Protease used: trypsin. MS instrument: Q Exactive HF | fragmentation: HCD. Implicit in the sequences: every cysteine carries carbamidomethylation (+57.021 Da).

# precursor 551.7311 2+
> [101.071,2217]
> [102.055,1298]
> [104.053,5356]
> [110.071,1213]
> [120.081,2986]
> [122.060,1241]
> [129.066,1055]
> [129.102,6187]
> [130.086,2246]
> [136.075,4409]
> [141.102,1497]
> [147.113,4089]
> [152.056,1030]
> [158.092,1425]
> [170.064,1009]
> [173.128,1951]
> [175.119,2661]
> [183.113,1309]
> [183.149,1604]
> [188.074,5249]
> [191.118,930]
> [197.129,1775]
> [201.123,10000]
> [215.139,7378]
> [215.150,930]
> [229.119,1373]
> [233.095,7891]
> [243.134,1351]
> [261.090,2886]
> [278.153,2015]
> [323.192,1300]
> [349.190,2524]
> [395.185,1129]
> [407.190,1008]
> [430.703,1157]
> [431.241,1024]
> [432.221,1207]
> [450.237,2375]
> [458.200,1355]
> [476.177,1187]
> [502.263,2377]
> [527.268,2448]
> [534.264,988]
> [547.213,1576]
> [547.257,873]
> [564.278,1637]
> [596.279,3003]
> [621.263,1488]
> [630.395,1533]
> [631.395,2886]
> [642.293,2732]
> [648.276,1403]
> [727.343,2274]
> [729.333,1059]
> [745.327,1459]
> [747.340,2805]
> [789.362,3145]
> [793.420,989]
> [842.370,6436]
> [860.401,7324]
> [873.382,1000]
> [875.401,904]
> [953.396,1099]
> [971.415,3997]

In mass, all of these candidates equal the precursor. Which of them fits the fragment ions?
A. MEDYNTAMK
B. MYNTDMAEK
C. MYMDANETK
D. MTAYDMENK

The answer is A. Counting the matched b and y ions gives 9 for A, 2 for B, 2 for C and 3 for D.

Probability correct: 0.99
Fragment ions:
y1: 147.11
y2: 278.15
y3: 349.19
y4: 450.24
y5: 564.28
y6: 727.34
y7: 842.37
y8: 971.42
b2: 261.09
y1-H2O: 129.10
y1-NH3: 130.09
y5-NH3: 547.26
y8-H2O: 953.40
a2: 233.10
imm(E): 102.06
imm(M): 104.05
imm(Y): 136.08
Probably co-isolated: EIAFDQHSR (2+, m/z 551.77): y1 175.12, b2 243.13, y4 527.27, y5 642.29, y6 789.36, y7 860.40